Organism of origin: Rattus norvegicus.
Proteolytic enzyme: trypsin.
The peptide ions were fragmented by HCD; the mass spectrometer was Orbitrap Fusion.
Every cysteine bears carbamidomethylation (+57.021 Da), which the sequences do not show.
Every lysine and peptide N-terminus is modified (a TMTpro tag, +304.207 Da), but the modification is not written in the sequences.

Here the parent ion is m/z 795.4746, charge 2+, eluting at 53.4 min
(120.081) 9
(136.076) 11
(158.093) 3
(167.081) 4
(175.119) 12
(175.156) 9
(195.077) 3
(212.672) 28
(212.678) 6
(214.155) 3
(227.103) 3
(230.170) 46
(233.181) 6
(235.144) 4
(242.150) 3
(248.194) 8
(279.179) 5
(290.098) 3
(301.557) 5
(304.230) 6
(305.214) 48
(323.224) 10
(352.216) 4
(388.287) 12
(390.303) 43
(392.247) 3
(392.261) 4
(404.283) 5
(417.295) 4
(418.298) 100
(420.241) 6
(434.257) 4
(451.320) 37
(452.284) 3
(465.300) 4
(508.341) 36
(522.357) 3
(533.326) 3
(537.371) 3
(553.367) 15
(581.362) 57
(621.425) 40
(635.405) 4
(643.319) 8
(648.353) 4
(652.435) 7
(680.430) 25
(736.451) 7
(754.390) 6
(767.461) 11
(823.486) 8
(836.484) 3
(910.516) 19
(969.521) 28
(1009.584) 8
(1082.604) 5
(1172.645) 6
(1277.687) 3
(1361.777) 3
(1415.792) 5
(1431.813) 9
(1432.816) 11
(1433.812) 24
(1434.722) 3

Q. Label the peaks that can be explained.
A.
y1	451.320
y2	508.341
y3	621.425
y4	736.451
y5	823.486
y6	910.516
y7	1009.584
y8	1172.645
b1	418.298
b2	581.362
b3	680.430
b4	767.461
b6	969.521
b7	1082.604
b5-H2O	836.484
a1	390.303
a2	553.367
a3	652.435
int SSD	290.098
Y immonium	136.076
tag ion	305.214

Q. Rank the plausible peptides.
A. LYVSSDLGK
Reliability: 99%
Also possible: nothing close

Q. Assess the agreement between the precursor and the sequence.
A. Using the theoretical m/z of 795.4734, one obtains an error of +1.6 ppm.

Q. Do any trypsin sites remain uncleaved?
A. None.

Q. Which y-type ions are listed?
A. y1, y2, y3, y4, y5, y6, y7 and y8.

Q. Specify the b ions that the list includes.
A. b1, b2, b3, b4, b6 and b7.